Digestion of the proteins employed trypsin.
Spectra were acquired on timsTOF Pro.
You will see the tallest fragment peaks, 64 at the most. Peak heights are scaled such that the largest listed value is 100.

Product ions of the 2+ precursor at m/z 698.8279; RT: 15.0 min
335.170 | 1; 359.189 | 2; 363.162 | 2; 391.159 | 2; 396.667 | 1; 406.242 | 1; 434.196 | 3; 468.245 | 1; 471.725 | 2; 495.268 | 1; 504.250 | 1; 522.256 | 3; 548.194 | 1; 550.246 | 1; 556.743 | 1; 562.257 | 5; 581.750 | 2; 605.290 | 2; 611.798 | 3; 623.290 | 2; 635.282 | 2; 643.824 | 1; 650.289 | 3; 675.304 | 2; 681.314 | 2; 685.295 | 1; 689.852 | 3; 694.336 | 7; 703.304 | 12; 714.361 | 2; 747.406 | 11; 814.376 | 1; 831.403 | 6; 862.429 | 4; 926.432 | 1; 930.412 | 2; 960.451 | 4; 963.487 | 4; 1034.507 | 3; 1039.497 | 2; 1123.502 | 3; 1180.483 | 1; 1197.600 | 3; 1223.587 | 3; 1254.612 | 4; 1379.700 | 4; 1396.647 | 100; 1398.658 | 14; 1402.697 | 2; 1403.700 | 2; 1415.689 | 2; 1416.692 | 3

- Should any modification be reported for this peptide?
  Negative.

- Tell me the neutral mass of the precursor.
  With 1.00728 as the proton mass, (m/z − 1.00728) × 2 = 1395.641 Da.

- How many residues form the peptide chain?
  Its length is 12 residues.

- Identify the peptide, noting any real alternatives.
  {"SSVYEHPEYSAK": 0.99}

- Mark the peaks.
  y4 468.245 | y8-H2O++ 471.725 | y9++ 562.257 | y10++ 611.798 | b6-H2O 685.295 | y6 694.336 | b6 703.304 | y7-NH3 814.376 | y7 831.403 | y8 960.451 | y9 1123.502 | parent 1396.647

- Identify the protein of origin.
  Iron complex outermembrane recepter protein (SAMN05444388_101451, A0A1M5GK54), residues 853 to 864; number of other genes with the same peptide: 1.